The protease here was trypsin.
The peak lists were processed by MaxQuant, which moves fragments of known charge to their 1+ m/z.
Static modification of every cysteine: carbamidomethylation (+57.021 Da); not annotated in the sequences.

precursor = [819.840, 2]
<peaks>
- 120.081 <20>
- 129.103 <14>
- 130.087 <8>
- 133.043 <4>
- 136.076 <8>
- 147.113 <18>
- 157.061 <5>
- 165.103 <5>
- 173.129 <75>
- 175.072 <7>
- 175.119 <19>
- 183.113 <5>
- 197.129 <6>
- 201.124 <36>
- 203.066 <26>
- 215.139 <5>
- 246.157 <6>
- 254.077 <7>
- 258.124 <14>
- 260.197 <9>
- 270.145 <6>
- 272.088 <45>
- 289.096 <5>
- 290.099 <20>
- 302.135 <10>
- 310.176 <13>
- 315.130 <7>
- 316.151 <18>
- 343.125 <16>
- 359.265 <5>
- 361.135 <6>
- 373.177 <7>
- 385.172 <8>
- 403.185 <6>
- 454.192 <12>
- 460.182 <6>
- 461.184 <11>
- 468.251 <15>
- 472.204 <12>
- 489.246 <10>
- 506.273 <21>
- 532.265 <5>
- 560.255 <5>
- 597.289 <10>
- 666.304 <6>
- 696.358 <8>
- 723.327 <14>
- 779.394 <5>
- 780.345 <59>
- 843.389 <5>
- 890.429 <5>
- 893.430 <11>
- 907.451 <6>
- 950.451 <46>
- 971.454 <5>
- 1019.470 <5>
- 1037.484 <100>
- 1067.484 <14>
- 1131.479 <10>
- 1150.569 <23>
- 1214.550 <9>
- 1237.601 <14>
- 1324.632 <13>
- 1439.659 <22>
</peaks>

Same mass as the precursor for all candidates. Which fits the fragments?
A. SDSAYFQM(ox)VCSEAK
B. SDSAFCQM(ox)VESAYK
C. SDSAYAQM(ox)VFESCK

Candidate B: SDSAFCQM(ox)VESAYK.

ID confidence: very strong, 99%
Labelled peaks:
imm F	120.081
y1-H2O	129.103
y1-NH3	130.087
imm C(cam)	133.043
imm Y	136.076
y1	147.113
a2	175.072
b2	203.066
b3-H2O	272.088
b3	290.099
y2	310.176
int. VES	316.151
b4-H2O	343.125
b4	361.135
y4	468.251
y5	597.289
y6	696.358
y7-CH4SO	779.394
y7	843.389
y8-CH4SO	907.451
y8	971.454
y9-CH4SO	1067.484
y9	1131.479
y10-CH4SO	1214.550